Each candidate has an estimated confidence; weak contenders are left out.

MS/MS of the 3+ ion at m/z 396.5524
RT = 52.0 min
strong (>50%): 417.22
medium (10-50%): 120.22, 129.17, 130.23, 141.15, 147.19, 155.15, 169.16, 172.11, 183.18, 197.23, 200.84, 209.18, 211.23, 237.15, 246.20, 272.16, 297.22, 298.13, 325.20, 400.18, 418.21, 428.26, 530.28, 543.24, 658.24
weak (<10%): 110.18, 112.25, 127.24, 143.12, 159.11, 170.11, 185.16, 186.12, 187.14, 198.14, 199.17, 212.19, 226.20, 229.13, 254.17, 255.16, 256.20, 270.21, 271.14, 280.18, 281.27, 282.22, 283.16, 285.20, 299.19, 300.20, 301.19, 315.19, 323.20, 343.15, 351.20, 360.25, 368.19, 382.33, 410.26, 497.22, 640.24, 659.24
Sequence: KWLDDLGNVK
How sure: secure
PTMs: none; Molecular formula: C54H86N14O16; Bond coverage: 8 of 9; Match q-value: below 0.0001; Source protein: Putative endodeoxyribonuclease (SPN3US_0206, G5DEU9); Species: Salmonella phage; Neutral mass: 1186.635 Da
Annotation:
* 147.19 = y1
* 246.20 = y2
* 360.25 = y3
* 417.22 = y4
* 209.18 = y4^2
* 323.20 = y6^2
* 315.19 = b2
* 428.26 = b3
* 543.24 = b4
* 272.16 = b4^2
* 658.24 = b5
* 129.17 = y1-H2O
* 229.13 = y2-NH3
* 343.15 = y3-NH3
* 298.13 = b2-NH3
* 410.26 = b3-H2O
* 640.24 = b5-H2O
* 400.18 = y4-NH3 or a3
* 530.28 = y5 or y9^2
* 159.11 = imm W
* 418.21 = y4 M+1
* 659.24 = b5 M+1

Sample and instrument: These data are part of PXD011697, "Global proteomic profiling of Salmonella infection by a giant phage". Sample: Salmonella phage SPN3US. Conditions of this sample: material: cells; medium: M9CA medium with glucose. Protease: trypsin. Spectra from Orbitrap Fusion Lumos. MS2 resolution: low (0.5 m/z tolerance).